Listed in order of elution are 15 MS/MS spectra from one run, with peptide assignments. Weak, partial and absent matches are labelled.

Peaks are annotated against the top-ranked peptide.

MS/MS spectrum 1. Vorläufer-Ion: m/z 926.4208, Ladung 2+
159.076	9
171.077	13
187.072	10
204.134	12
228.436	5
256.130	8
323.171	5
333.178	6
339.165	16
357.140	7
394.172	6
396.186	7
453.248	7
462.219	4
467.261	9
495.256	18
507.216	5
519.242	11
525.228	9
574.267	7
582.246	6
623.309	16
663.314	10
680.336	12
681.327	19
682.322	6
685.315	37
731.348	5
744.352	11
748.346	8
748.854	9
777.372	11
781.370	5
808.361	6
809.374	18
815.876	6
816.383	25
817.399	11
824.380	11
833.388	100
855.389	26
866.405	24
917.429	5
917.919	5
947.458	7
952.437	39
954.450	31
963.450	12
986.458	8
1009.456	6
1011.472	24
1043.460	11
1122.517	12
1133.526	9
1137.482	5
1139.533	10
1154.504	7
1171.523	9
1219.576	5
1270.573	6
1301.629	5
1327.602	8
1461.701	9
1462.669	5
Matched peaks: a2 = 159.076, P[Oxidation]G internal = 171.077, b2 = 187.072, y2 = 204.134, y3 = 333.178, P[Oxidation]GPA internal = 339.165, b4 = 357.140, P[Oxidation]GPAG internal = 396.186, PAGVQ internal = 453.248, y4 = 462.219, P[Oxidation]GPAGV internal = 495.256, b6-H2O = 507.216, y5 = 519.242, b6 = 525.228, b7 = 582.246, b8-H2O = 663.314, b8 = 681.327, y7-H2O = 685.315, y16^2+ = 748.346, y16^2+ iso1 = 748.854, b9 = 809.374, y18-H2O^2+ = 824.380, y18^2+ = 833.388, y9-H2O = 855.389, b10 = 866.405, p-H2O^2+ = 917.429, p-NH3^2+ = 917.919, y10 = 986.458, y11 = 1043.460, y12-NH3 = 1154.504, y12 = 1171.523, y13 = 1270.573, y14 = 1327.602
Peptide call: GEP[Oxidation]GPAGVQGP[Oxidation]P[Oxidation]GP[Oxidation]AGEEGK, fair, 75%
Observed mass: 1850.827 Da

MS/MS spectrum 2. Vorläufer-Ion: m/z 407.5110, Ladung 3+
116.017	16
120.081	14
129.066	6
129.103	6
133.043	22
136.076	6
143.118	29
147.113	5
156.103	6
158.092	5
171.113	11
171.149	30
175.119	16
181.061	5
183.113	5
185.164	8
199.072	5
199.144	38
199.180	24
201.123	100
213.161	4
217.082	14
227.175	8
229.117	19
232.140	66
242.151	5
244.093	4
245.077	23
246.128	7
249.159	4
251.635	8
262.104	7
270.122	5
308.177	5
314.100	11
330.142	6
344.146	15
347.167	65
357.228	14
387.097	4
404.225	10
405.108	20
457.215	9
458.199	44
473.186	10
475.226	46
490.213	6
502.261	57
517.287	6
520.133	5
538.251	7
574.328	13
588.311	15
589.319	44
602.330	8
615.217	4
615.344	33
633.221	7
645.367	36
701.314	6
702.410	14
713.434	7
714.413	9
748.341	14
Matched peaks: C(cam) immonium = 133.043, y1-NH3 = 158.092, y1 = 175.119, a2 = 201.123, DE-CO internal = 217.082, b2 = 229.117, y2 = 232.140, LQ internal = 242.151, QN[Deamidated] internal = 244.093, DE internal = 245.077, y3-NH3 = 330.142, b3 = 344.146, y3 = 347.167, DEC[Carbamidomethyl]-H2O internal = 387.097, DEC[Carbamidomethyl] internal = 405.108, y4-H2O = 457.215, y4-NH3 = 458.199, b4 = 473.186, y4 = 475.226, y5 = 588.311, b5 = 633.221, y6 = 748.341
Peptide call: DIDEC[Carbamidomethyl]LQN[Deamidated]GR, firm, 99%
Precursor error: -2.2 ppm
Matched intensity: 49%
Bond coverage: 8 of 9
Observed mass: 1219.511 Da

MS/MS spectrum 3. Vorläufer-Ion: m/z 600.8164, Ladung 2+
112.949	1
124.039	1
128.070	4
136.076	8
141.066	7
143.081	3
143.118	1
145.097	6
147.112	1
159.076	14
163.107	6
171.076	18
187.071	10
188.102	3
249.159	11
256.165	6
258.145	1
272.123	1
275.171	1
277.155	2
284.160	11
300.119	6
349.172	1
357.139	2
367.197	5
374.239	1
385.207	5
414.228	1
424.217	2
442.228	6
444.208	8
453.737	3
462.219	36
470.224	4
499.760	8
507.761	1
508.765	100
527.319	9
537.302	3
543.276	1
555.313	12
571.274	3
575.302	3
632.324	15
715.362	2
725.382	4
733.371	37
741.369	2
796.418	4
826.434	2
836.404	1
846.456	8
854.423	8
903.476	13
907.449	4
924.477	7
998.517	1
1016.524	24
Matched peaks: Y immonium = 136.076, y1 = 147.112, a2 = 249.159, y2-NH3 = 258.145, y2 = 275.171, b2 = 277.155, y3 = 374.239, y8-H2O^2+ = 453.737, y4 = 537.302, y6 = 725.382, y7 = 796.418, y8-NH3 = 907.449, y8 = 924.477
Peptide call: YIQASTYVQK, good, 90%
Precursor error: -0.3 ppm
Matched intensity: 11%
Bond coverage: 7 of 9
Observed mass: 1199.618 Da
Specificity: one end was not made by the enzyme

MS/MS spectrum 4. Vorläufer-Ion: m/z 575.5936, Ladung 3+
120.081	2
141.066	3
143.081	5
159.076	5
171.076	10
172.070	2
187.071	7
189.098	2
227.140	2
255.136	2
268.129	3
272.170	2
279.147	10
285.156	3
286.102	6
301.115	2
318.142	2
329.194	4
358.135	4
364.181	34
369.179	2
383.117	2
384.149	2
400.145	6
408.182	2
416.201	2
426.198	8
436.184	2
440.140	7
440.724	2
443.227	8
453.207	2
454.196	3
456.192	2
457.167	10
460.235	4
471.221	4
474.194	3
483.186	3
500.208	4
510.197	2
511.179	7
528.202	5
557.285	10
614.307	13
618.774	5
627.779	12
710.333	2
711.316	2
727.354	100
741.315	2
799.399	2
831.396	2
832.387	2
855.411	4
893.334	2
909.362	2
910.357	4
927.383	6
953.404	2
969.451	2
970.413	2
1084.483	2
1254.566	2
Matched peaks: P[Oxidation]G-CO internal = 143.081, a2 = 159.076, P[Oxidation]G internal = 171.076, NG internal = 172.070, b2 = 187.071, LP[Oxidation] internal = 227.140, P[Oxidation]GP internal = 268.129, y2 = 272.170, y5^2+ = 279.147, NGL internal = 285.156, P[Oxidation]GD internal = 286.102, b3 = 301.115, y3 = 329.194, b4 = 358.135, y7^2+ = 364.181, P[Oxidation]GDN internal = 400.145, a5 = 443.227, b5-H2O = 453.207, b5-NH3 = 454.196, P[Oxidation]GPMG internal = 456.192, P[Oxidation]GDNG internal = 457.167, y4 = 460.235, b5 = 471.221, P[Oxidation]GDNGA internal = 528.202, y5 = 557.285, y6 = 614.307, y13-H2O^2+ = 618.774, y13^2+ = 627.779, y7-NH3 = 710.333, y7 = 727.354, y9 = 855.411, b10-H2O = 909.362, b10-NH3 = 910.357, b10 = 927.383, y10 = 969.451, y11 = 1084.483, y13 = 1254.566
Peptide call: GENGLP[Oxidation]GDNGAP[Oxidation]GPMGPR, fair, 75%
Observed mass: 1723.759 Da

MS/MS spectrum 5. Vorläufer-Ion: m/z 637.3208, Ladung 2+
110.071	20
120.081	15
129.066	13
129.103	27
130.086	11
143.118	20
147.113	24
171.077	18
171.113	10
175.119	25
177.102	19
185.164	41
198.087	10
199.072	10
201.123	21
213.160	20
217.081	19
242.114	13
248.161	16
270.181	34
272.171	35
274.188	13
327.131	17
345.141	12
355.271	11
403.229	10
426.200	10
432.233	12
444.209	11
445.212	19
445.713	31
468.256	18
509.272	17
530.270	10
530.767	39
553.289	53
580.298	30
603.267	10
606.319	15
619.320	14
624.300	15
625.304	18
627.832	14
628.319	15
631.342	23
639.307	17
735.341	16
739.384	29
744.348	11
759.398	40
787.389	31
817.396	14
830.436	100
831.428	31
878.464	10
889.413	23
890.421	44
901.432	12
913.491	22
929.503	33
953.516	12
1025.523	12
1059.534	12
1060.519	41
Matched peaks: b2 = 129.066, y1 = 175.119, b3-H2O = 198.087, y2 = 274.188, b4-H2O = 327.131, b4 = 345.141, y3 = 403.229, b5-H2O = 426.200, b5 = 444.209, p-H2O^2+ = 628.319, y5 = 631.342, y6 = 759.398, y7 = 830.436, y8 = 929.503
Peptide call: GASEVAQEVEVR, firm, 99%
Precursor error: -3.1 ppm
Matched intensity: 24%
Bond coverage: 8 of 11
Observed mass: 1272.627 Da
Specificity: one end was not made by the enzyme

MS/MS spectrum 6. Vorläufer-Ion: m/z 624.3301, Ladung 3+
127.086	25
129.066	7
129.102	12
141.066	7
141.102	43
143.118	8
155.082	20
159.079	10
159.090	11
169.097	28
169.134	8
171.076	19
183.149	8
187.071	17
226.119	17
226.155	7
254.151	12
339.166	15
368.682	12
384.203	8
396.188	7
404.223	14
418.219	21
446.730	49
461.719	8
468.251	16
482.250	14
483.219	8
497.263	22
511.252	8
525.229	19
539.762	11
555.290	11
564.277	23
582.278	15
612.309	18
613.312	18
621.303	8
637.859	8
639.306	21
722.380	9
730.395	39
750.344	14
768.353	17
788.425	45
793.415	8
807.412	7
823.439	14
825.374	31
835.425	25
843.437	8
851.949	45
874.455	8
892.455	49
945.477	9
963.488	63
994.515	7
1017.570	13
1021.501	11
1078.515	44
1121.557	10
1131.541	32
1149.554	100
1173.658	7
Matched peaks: a2 = 141.102, W immonium = 159.090, b2 = 169.097, b3 = 226.119, y12^2+ = 637.859, y14^2+ = 730.395, y7 = 788.425, y15^2+ = 823.439, y16-NH3^2+ = 843.437, y16^2+ = 851.949, y9 = 1017.570, y11 = 1173.658
Peptide call: [Delta:H(2)C(2)]-AAGWGQTGVTKPTSNTLR, speculative, 30%
Observed mass: 1869.968 Da

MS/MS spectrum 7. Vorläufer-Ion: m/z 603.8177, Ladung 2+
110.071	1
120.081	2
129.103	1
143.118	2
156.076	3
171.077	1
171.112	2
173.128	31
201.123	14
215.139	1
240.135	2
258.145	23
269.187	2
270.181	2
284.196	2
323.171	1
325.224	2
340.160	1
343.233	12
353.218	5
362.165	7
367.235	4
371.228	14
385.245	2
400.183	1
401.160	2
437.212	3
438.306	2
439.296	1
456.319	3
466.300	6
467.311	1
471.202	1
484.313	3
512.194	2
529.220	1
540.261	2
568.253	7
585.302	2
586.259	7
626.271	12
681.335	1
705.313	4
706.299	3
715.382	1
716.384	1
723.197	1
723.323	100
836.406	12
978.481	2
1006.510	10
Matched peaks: H immonium = 110.071, GL-CO internal = 143.118, y1 = 156.076, GL internal = 171.112, a2 = 173.128, b2 = 201.123, b3-H2O = 240.135, b3 = 258.145, VGL internal = 270.181, GLL internal = 284.196, PPQ internal = 323.171, PQN internal = 340.160, a4 = 343.233, b4-H2O = 353.218, y6^2+ = 362.165, b4 = 371.228, y3 = 401.160, PPQN internal = 437.212, a5 = 456.319, b5-H2O = 466.300, PQNM internal = 471.202, b5 = 484.313, y4-NH3 = 512.194, y4 = 529.220, PPQNM internal = 568.253, y5 = 626.271, y6-NH3 = 706.299, y6 = 723.323, y7 = 836.406, y9 = 1006.510
Peptide call: TVGLLPPQNMH, firm, 99%
Precursor error: -1.5 ppm
Matched intensity: 87%
Bond coverage: 8 of 10
Observed mass: 1205.621 Da
Specificity: one end was not made by the enzyme

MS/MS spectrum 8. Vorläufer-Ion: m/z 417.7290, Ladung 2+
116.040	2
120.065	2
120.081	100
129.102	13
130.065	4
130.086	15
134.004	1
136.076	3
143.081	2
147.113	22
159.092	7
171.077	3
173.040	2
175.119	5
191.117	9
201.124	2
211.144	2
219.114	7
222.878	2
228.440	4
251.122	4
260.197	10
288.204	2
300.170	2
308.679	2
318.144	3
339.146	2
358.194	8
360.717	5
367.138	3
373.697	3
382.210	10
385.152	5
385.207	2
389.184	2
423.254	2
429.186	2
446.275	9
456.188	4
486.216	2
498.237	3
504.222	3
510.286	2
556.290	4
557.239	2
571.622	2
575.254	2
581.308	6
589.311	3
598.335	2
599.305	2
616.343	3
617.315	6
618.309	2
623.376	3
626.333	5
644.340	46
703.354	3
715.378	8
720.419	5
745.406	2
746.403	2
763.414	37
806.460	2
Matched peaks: F immonium = 120.081, y1-H2O = 129.102, y1-NH3 = 130.086, ST[Dehydrated]-CO internal = 143.081, y1 = 147.113, W immonium = 159.092, ST[Dehydrated] internal = 171.077, a2 = 191.117, b2 = 219.114, y2 = 260.197, WL internal = 300.170, y5^2+ = 308.679, FST[Dehydrated] internal = 318.144, y6-NH3^2+ = 373.697, y6^2+ = 382.210, b4 = 389.184, y3 = 446.275, FST[Dehydrated]W internal = 504.222, b5 = 575.254, y5-H2O = 598.335, y5 = 616.343, y6-H2O = 745.406, y6 = 763.414
Peptide call: AFST[Dehydrated]WLK, tentative, 55% or AFS[Dehydrated]TWLK, speculative, 35%
Observed mass: 833.443 Da

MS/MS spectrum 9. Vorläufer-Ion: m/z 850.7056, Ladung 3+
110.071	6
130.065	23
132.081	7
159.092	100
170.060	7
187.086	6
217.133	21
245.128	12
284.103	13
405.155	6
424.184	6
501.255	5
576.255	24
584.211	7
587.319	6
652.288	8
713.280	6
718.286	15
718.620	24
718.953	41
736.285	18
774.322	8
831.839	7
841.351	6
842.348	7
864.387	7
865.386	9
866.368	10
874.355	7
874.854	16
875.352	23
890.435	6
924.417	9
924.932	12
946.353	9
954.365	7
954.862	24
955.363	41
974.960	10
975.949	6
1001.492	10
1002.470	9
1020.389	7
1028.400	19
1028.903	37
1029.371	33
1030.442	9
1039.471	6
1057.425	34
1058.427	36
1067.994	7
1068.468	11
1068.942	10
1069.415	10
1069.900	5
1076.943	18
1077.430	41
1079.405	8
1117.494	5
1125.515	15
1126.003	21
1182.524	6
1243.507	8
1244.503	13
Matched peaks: H immonium = 110.071, W immonium = 159.092, b2-NH3 = 284.103, b5-H2O = 584.211, b15^2+ = 874.355, y16^2+ = 924.417, y17^2+ = 974.960, y18^2+ = 1039.471, y19^2+ = 1067.994, y20^2+ = 1125.515, y21^2+ = 1182.524
Peptide call: WNN[Deamidated]GETFTC[Carbamidomethyl]TATHPESETPLTR, fair, 75%
Observed mass: 2549.095 Da

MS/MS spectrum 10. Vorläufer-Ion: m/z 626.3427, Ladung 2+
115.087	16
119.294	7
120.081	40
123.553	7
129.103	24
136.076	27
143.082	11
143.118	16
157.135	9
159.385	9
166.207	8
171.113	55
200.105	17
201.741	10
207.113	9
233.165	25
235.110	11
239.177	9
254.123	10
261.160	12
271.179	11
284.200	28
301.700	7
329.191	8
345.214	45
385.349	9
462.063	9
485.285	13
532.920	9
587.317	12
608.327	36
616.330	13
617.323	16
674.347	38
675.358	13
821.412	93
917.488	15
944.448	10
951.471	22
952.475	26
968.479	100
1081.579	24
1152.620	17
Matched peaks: F immonium = 120.081, y1-H2O = 129.103, a2 = 143.118, b2 = 171.113, IF-CO internal = 233.165, IF internal = 261.160, b3 = 284.200, y3 = 345.214, y5 = 587.317, y6 = 674.347, y7 = 821.412, y8-NH3 = 951.471, y8-NH3 iso1 = 952.475, y8 = 968.479, y9 = 1081.579, y10 = 1152.620
Peptide call: VAIFFSNQPTK, firm, 99%
Precursor error: +3.9 ppm
Matched intensity: 64%
Bond coverage: 7 of 10
Observed mass: 1250.671 Da

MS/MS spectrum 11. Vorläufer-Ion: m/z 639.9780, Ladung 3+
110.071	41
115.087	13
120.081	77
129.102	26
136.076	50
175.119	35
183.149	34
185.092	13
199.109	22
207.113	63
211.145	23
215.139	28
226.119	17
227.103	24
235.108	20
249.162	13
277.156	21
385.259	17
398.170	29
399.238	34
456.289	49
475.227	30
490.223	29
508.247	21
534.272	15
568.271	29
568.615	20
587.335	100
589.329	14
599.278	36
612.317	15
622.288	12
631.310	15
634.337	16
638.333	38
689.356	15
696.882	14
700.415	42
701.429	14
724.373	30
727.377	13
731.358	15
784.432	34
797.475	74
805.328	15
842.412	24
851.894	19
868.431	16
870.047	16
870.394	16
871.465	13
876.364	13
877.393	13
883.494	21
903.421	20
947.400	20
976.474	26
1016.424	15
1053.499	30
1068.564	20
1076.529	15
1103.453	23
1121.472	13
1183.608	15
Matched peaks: H immonium = 110.071, F immonium = 120.081, y1 = 175.119, PL-CO internal = 183.149, SP internal = 185.092, a2 = 207.113, PL internal = 211.145, b2 = 235.108, y3 = 385.259, y7^2+ = 399.238, y4 = 456.289, y5 = 587.335, y6 = 700.415, y7 = 797.475, b7 = 805.328, y16^2+ = 842.412, b8 = 876.364, b9 = 947.400, b10-H2O = 1016.424, b11-H2O = 1103.453, b11 = 1121.472
Peptide call: SFGNN[Deamidated]HFAASSPLMAPLR, tentative, 50% or SFGN[Deamidated]NHFAASSPLMAPLR, tentative, 45%
Observed mass: 1916.912 Da

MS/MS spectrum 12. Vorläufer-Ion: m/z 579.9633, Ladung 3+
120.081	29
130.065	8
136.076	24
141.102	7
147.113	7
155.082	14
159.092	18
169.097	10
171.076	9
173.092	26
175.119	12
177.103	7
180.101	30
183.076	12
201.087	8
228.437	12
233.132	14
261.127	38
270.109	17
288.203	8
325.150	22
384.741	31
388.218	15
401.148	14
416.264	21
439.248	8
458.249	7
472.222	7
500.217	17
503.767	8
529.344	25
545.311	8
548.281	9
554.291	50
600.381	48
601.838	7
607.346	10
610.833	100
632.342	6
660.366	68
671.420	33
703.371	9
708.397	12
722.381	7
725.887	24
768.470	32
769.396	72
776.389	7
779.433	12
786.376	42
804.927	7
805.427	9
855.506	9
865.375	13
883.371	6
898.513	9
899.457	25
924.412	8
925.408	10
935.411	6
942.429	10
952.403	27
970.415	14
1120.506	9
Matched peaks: PA-CO internal = 141.102, PA internal = 169.097, a2 = 173.092, y1 = 175.119, b2-H2O = 183.076, b2 = 201.087, b3-H2O = 270.109, y2 = 288.203, y7^2+ = 384.741, b4-H2O = 401.148, y3 = 416.264, b5-H2O = 500.217, y9^2+ = 503.767, y4 = 529.344, y10^2+ = 554.291, y5 = 600.381, y11^2+ = 610.833, y12^2+ = 660.366, y6 = 671.420, y13^2+ = 725.887, y7 = 768.470, y14^2+ = 769.396, y15^2+ = 804.927, y15^2+ iso1 = 805.427, y8 = 855.506, b8-H2O = 865.375, b9-H2O = 952.403, b9 = 970.415, b11-H2O = 1120.506
Peptide call: EASMVITESPAALQLR plus a sodium ion in place of a proton (+21.982 Da), site not determined, good, 90%
Observed mass: 1736.868 Da

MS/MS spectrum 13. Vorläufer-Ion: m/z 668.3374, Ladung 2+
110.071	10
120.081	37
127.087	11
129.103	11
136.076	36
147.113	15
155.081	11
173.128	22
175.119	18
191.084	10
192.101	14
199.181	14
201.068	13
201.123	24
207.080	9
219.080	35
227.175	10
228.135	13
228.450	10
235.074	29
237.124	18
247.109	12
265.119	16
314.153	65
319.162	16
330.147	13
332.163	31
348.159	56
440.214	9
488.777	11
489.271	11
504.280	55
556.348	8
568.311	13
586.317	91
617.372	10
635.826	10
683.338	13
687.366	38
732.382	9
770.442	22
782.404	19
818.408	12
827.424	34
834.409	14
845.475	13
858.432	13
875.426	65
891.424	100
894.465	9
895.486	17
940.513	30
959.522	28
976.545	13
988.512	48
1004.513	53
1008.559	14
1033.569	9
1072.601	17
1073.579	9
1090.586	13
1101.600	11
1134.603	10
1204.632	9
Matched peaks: y1-H2O = 129.103, y1 = 147.113, a2 = 191.084, b2-H2O = 201.068, b2 = 219.080, GLG internal = 228.135, b3-H2O = 314.153, y3 = 319.162, b3 = 332.163, PGLGD internal = 440.214, y5 = 489.271, y6-H2O = 568.311, y6 = 586.317, y7 = 687.366, y9-CH4SO = 827.424, y8 = 834.409, y9 = 891.424, y10-CH4SO = 940.513, y10 = 1004.513, y12 = 1204.632
Peptide call: MSILGM[Oxidation]TPGLGDK, fair, 70% or M[Oxidation]SILGMTPGLGDK, speculative, 25%
Observed mass: 1334.660 Da

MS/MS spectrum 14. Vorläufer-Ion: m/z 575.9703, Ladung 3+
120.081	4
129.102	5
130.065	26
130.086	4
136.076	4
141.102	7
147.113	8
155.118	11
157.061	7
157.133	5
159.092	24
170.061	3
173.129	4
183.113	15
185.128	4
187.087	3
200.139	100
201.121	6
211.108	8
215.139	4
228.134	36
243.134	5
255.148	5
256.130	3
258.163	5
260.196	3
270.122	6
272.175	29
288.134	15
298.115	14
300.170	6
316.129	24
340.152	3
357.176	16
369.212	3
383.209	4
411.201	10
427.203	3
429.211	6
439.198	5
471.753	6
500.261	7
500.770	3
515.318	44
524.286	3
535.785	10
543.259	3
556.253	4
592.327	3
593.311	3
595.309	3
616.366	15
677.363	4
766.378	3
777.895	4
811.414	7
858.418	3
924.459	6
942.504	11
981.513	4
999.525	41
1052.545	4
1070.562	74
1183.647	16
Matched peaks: none made
Peptide call: not identified
Observed mass: 1724.889 Da

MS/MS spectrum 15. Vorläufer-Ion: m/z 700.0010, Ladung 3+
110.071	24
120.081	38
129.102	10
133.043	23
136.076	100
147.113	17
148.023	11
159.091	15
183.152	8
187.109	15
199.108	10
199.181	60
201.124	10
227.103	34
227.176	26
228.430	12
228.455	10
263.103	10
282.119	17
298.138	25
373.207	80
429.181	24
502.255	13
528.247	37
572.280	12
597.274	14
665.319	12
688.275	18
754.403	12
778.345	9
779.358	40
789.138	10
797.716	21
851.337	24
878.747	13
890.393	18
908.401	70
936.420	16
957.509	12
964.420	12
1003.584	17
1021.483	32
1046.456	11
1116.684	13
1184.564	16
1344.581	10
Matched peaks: y1-H2O = 129.102, C(cam) immonium = 133.043, Y immonium = 136.076, y1 = 147.113, y3^2+ = 187.109, PE-CO internal = 199.108, a2 = 199.181, PE internal = 227.103, b2 = 227.176, PEA internal = 298.138, y3 = 373.207, PEAM internal = 429.181, y4 = 502.255, PEAMV internal = 528.247, y5 = 665.319, b7 = 754.403, y6 = 779.358, y7-H2O = 890.393, y7 = 908.401, y15^2+ = 936.420, y8 = 1021.483, y9 = 1184.564, y10 = 1344.581
Peptide call: ILPEAMVC[Carbamidomethyl]YLENYEPEK, firm, 99%
Precursor error: +0.6 ppm
Matched intensity: 67%
Bond coverage: 10 of 16
Observed mass: 2096.981 Da
Specificity: one end was not made by the enzyme

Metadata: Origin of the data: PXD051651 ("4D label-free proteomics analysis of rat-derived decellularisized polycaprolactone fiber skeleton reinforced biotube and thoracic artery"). Source species: Rattus norvegicus. Decellularized scaffolds trypsin-digested; peptides separated on EASY-nLC 1000 nano-UHPLC, NSI ionization, analysed label-free (4D) on Orbitrap Exploris 480. Experimental condition: material: decellularized polycaprolactone fiber reinforced biotube. Peptides were generated by digestion with trypsin. Fragmentation method: HCD.